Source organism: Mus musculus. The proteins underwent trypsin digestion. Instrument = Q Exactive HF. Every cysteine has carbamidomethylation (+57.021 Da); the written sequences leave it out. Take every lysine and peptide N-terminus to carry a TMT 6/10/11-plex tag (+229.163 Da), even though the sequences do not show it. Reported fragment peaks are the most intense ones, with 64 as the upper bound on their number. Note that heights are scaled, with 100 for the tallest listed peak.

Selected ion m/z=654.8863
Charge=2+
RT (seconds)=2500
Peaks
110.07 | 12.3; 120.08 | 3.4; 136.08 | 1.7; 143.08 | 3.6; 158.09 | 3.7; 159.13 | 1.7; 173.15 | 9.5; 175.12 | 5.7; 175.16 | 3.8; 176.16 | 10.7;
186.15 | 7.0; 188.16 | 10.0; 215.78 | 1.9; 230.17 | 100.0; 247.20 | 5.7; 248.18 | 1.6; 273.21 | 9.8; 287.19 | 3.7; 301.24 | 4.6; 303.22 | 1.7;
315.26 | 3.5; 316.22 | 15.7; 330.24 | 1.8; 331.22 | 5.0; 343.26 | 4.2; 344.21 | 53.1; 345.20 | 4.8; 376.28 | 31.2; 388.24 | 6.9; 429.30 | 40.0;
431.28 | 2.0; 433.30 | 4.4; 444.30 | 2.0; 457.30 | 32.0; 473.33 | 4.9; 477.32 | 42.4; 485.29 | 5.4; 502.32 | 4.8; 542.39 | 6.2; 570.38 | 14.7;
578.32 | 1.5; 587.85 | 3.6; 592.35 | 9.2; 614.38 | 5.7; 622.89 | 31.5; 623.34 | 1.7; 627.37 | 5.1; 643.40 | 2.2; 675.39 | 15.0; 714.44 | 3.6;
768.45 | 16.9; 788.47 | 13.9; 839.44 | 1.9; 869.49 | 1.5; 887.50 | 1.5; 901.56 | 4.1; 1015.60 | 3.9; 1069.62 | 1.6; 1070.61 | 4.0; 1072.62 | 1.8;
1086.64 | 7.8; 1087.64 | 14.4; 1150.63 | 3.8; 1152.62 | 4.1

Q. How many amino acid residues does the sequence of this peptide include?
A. Residues: 7.

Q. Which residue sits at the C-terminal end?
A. The residue is lysine (K).

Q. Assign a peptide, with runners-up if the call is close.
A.
- NILM[Oxidation]DTK, 99%

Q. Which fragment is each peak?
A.
376.28 → y1+
477.32 → y2+
592.35 → y3+
344.21 → b1+
457.30 → b2+
570.38 → b3+
675.39 → y4-CH4SO+
788.47 → y5-CH4SO+
901.56 → y6-CH4SO+
768.45 → b5-CH4SO+
869.49 → b6-CH4SO+
316.22 → a1+
429.30 → a2+
542.39 → a3+
622.89 → p-CH4SO++
230.17 → tag ion